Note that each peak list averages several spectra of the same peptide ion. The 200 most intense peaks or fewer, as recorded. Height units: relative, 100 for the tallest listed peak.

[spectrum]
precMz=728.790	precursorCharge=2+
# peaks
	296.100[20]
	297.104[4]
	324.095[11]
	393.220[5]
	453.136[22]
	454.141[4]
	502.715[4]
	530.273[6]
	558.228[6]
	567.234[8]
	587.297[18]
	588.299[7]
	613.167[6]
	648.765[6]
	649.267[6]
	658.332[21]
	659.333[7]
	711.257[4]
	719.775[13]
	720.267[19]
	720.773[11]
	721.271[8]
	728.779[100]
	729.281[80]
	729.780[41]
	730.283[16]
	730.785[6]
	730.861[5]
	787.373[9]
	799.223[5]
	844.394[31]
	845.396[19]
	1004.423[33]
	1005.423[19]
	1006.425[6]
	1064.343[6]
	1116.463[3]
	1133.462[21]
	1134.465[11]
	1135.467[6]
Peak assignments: 296.100 a2 | 297.104 a2 iso1 | 324.095 b2 | 393.220 y3 | 453.136 b3 | 454.141 b3 iso1 | 502.715 y9(2+) | 530.273 y4 | 558.228 y10-H2O(2+) | 567.234 y10(2+) | 587.297 y5 | 588.299 y5 iso1 | 613.167 b4 | 648.765 y11(2+) | 649.267 y11(2+) iso1 | 658.332 y6 | 659.333 y6 iso1 | 719.775 precursor-H2O(2+) | 720.267 precursor-NH3(2+) | 720.773 precursor-NH3(2+) iso1 | 721.271 precursor-NH3(2+) iso2 | 728.779 precursor(2+) | 729.281 precursor(2+) iso1 | 729.780 precursor(2+) iso2 | 730.283 precursor(2+) iso3 | 787.373 y7 | 799.223 b6 | 844.394 y8 | 845.396 y8 iso1 | 1004.423 y9 | 1005.423 y9 iso1 | 1006.425 y9 iso2 | 1064.343 b9 | 1133.462 y10 | 1134.465 y10 iso1 | 1135.467 y10 iso2
Peptide: C[Carbamidomethyl]YEC[Carbamidomethyl]GEAGHFAR (confidence 0.99)
Elemental formula: C60H85N19O20S2 | Bond coverage: 9 of 11

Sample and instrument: Taxon: Zea mays. Frag. method: CID.